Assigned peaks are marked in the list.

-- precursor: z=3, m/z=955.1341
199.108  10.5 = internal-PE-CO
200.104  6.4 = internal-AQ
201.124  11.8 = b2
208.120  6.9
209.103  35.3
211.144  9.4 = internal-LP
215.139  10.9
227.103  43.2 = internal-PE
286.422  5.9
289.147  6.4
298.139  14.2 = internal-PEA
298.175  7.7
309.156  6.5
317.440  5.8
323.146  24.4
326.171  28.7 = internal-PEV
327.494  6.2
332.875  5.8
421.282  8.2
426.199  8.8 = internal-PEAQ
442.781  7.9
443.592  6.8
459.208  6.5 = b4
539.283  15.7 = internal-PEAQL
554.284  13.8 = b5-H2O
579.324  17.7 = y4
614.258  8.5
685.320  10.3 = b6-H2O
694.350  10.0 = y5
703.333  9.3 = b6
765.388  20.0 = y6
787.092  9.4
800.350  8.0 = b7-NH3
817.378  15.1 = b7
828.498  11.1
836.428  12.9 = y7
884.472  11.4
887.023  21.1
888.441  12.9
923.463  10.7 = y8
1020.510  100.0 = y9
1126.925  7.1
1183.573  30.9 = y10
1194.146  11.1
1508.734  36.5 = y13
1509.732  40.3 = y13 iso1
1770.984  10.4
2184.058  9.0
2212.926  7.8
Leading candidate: TVEELMNPEAQLPEVYPSAADLYQR, 99%
Mods: none; Monoisotopic mass: 2862.3746 Da; Precursor error: +2.1 ppm; Bonds covered: 12 of 24; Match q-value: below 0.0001; Residues whose order the peaks leave open: T1-V2, L5-M6, P8-L12, P13-V15, L22-R25

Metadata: Source species: Dicentrarchus labrax. The sample: material: liver; time: 85 days of feeding. Proteolysis: trypsin. The instrument was Q Exactive.